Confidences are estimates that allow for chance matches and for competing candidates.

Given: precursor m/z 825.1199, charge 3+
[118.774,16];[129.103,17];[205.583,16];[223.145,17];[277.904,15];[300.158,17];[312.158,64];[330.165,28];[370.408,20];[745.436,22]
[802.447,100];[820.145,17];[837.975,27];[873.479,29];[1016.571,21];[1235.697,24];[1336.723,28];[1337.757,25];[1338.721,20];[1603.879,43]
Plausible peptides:
  DTLLDAVAAPAVTDYLVNKLGWK | 0.90
Cleavages seen: 6 of 22
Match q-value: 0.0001
From protein: ABC transporter substrate-binding protein (GFC01_05365, A0A6N7IQ56)
Fragment matches:
129.103 y1-H2O
300.158 int(LDA)
312.158 b3-H2O
330.165 b3
745.436 y6
802.447 y14^2+
837.975 y15^2+
873.479 y16^2+
1336.723 y11
1603.879 y14

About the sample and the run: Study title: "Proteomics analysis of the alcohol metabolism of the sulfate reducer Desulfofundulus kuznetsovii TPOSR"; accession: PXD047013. The sample under study is from Desulfofundulus sp. TPOSR. Experimental condition: strain: TPOSR (DSM 110707); genome: GCF_011393055.1; material: cells; treatment: lactate (20 mM) as electron donor; time: mid-exponential phase. Proteins were digested with trypsin. How were the spectra acquired? On Orbitrap Exploris 480, using HCD.